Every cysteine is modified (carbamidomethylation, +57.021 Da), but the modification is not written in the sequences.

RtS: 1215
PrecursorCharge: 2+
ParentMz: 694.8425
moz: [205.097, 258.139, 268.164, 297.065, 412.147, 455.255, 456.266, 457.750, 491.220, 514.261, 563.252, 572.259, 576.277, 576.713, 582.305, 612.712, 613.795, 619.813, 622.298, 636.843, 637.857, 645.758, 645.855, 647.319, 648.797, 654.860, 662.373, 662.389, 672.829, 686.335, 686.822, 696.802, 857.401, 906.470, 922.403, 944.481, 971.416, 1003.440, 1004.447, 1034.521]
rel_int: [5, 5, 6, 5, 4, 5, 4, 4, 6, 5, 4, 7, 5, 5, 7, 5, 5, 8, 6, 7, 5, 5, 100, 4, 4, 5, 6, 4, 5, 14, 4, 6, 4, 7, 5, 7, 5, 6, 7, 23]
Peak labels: precursor-H3PO4++ at 645.855, y10-H3PO4+ at 1034.521, precursor-NH3++ at 686.335, y9+ isotope at 1004.447, b9-H3PO4+ at 944.481, b10++ at 572.259, y9+ at 1003.440, y11-NH3++ at 622.298, b8+ at 971.416, b4-H3PO4+ at 455.255, y6+ at 662.389, b10-H2O++ at 563.252
Top hit: KKES[+79.9663]SSMLATVK, low; alternatively KKESSS[+79.9663]MLATVK, very low; alternatively KKESS[+79.9663]SMLATVK, very low
Taxon: Homo sapiens
Precursor neutral mass: 1387.670 Da

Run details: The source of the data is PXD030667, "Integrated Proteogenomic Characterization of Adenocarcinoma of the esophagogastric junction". Biological source: Homo sapiens. Protease used: trypsin. Instrument: autoflex.